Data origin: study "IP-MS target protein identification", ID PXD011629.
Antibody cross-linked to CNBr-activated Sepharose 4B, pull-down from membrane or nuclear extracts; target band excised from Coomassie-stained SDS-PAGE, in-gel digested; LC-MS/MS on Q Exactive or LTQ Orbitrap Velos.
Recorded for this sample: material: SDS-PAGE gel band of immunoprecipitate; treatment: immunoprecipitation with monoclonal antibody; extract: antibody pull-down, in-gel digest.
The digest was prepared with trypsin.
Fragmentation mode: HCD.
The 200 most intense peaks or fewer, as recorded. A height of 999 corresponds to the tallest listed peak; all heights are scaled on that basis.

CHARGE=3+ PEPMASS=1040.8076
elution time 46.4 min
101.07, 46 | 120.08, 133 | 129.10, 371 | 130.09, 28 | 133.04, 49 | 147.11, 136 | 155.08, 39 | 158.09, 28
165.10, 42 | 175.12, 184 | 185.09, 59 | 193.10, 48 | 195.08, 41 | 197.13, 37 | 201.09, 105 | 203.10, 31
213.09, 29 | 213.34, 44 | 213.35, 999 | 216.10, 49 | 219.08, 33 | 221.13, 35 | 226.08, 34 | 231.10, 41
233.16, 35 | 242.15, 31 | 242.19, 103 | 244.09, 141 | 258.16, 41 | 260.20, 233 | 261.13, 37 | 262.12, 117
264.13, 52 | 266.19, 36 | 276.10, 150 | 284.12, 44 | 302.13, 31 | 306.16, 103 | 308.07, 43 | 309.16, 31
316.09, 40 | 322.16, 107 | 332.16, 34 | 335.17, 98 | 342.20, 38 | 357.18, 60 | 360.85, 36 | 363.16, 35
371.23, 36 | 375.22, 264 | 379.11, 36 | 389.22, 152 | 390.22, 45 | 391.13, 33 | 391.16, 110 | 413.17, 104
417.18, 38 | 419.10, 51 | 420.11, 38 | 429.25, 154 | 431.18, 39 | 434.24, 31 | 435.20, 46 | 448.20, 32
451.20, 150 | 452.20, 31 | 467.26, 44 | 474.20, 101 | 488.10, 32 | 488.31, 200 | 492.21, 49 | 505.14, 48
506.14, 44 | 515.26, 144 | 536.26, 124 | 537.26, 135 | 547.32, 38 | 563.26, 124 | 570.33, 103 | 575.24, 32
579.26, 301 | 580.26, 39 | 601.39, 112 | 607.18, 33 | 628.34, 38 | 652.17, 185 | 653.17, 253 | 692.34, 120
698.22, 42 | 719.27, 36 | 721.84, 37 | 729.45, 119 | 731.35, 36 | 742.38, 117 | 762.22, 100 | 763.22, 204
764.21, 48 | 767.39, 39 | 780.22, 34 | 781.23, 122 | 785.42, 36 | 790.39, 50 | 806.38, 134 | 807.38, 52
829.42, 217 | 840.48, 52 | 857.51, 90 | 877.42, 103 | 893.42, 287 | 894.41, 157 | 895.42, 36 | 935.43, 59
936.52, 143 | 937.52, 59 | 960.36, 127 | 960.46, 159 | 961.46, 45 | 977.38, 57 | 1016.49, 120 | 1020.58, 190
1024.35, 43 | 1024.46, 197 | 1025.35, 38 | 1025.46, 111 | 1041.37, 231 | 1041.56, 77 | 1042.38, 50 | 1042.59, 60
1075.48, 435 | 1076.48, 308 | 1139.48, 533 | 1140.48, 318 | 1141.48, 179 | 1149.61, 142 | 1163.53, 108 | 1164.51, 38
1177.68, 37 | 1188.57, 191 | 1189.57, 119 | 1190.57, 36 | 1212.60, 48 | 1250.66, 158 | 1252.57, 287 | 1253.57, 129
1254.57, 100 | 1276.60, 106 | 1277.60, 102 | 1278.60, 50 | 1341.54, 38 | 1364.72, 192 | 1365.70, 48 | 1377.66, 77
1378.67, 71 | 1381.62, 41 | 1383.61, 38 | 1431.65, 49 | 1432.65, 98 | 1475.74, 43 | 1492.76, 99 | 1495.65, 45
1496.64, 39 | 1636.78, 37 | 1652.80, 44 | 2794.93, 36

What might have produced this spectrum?
LKEAQNTC(+57.02)AM(+15.99)LTTFNEIDMSNIQEM(+15.99)R
Est. probability: 0.98

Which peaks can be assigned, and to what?
101.07 Imm-Q
120.08 Imm-F
133.04 Imm-C(cam)
158.09 y1-NH3+
175.12 y1+
242.19 b2+
258.16 y2-CH4SO+
322.16 y2+
332.16 int AM(+15.99)L
357.18 int NEI
363.16 int TFN
371.23 b3+
379.11 int C(+57.02)AM(+15.99)
391.16 int FNE
451.20 y3+
452.20 y3+ isotope
492.21 int TFNE
515.26 y4-CH4SO+
570.33 b5+
579.26 y4+
580.26 y4+ isotope
628.34 y5-CH4SO+
692.34 y5+
742.38 y6-CH4SO+
785.42 b7+
806.38 y6+
807.38 y6+ isotope
829.42 y7-CH4SO+
893.42 y7+
894.41 y7+ isotope
895.42 y7+ 2nd isotope
960.46 y8-CH4SO+
961.46 y8-CH4SO+ isotope
1016.49 b9+
1024.46 y8+
1025.46 y8+ isotope
1075.48 y9-CH4SO+
1076.48 y9-CH4SO+ isotope
1139.48 y9+
1140.48 y9+ isotope
1141.48 y9+ 2nd isotope
1163.53 b10+
1188.57 y10-CH4SO+
1189.57 y10-CH4SO+ isotope
1212.60 b11-CH4SO+
1252.57 y10+
1253.57 y10+ isotope
1254.57 y10+ 2nd isotope
1276.60 b11+
1277.60 b11+ isotope
1278.60 b11+ 2nd isotope
1377.66 b12+
1378.67 b12+ isotope
1381.62 y11+
1431.65 y12-CH4SO+
1495.65 y12+
1496.64 y12+ isotope

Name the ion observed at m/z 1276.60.
The m/z 1276.60 peak is b11+, meaning the first 11 residues (LKEAQNTCAML), charge 1+.

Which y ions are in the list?
y1, y2, y3, y4, y5, y6, y7, y8, y9, y10, y11 and y12.